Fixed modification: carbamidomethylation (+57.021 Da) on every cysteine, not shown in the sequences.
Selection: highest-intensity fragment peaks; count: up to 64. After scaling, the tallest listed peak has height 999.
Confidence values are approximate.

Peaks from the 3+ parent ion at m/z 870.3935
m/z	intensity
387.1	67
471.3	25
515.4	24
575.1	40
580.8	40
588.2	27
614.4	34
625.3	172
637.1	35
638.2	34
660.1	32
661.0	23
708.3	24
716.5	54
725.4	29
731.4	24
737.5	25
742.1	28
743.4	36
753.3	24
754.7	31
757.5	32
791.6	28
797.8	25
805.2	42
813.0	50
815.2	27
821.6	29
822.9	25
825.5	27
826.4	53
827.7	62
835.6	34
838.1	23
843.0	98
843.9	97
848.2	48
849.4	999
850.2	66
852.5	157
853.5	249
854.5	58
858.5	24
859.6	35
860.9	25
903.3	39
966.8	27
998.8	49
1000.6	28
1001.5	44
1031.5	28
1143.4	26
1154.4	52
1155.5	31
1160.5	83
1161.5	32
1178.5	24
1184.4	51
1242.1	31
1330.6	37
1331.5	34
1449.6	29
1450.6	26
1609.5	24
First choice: GAVRDDCEQM(ox)TGLCSCKPGVAGPK
Reliability: 0.99
Lower-ranked matches: nothing close
Monoisotopic mass: 2608.1502 Da | Matched intensity: 26% | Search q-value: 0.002 | Residues the ladder does not order: G1-D6, C7-E8, G12-L13, S15-C16, P18-G19, V20-K24
Peak assignments: 471.3 y5 | 625.3 y7 | 753.3 y8 | 1000.6 y10 | 1160.5 y11 | 1330.6 y13 | 853.5 y16 2+ | 614.4 b6 | 903.3 b8 | 1031.5 b9 | 1178.5 b10 | 1449.6 b13 | 725.4 b13 2+ | 1609.5 b14 | 805.2 b14 2+ | 1143.4 y11-NH3 | 1161.5 y11 M+1 | 1331.5 y13 M+1 | 1450.6 b13 M+1

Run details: Derived from Canis lupus familiaris. Recorded for this sample: strain: MDCK; material: extracellular vesicles from conditioned medium; medium: MEM with 5% exosome-depleted FBS; extract: ultracentrifugation pellet, tryptic digest. The digesting enzyme was trypsin. The measurements were made on LTQ Orbitrap Elite. Fragments were measured at unit resolution, so match them within 0.5 m/z.